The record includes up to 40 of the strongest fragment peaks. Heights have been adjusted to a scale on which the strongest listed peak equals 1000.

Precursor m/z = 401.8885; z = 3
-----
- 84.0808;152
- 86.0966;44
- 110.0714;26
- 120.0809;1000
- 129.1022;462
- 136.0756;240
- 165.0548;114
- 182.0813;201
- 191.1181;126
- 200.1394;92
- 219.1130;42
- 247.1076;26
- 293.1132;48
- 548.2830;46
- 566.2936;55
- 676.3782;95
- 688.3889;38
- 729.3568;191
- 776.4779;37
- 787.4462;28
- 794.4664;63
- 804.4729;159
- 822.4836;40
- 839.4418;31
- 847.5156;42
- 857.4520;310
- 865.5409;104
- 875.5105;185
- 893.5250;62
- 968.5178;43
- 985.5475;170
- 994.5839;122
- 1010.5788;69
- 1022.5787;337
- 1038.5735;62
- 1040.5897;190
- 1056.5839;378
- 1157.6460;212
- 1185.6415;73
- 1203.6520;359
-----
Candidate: FAKKYRVEY
Posterior probability: 99%
Modified residues: none
Formula: C58H86N14O14
Calculated mass: 1202.6448 Da
Precursor error: -0.9 ppm
Observed mass: 1202.644 Da
Ions assigned: 120.08 F immonium, 1056.58 y8, 1203.65 parent, 1022.58 b8, 857.45 y6, 136.08 Y immonium, 182.08 y1, 729.36 y5, 985.55 y7, 84.08 K-NH3 immonium, 191.12 a2, 994.58 a8, 200.14 internal-AK, 794.47 b6, 1038.57 y8-H2O, 566.29 y4, 293.11 y2-H2O, 548.28 y4-H2O, 968.52 y7-NH3, 219.11 b2, 839.44 y6-H2O

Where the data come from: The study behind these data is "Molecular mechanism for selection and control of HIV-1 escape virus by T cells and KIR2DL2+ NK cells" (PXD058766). The study's record names Homo sapiens and Human immunodeficiency virus 1. Experimental condition: strain: CD4.221-C*12:02; material: B lymphoblastoid cells; treatment: HIV-1 NL4-3 PolV472A infection; genotype: virus Pol V472A mutant; time: 3 days post infection; extract: HLA class I peptides (W6/32 immunoprecipitation); fraction: even fraction pool. The samples were not digested with a protease. Mass spectrometer: Q Exactive HF.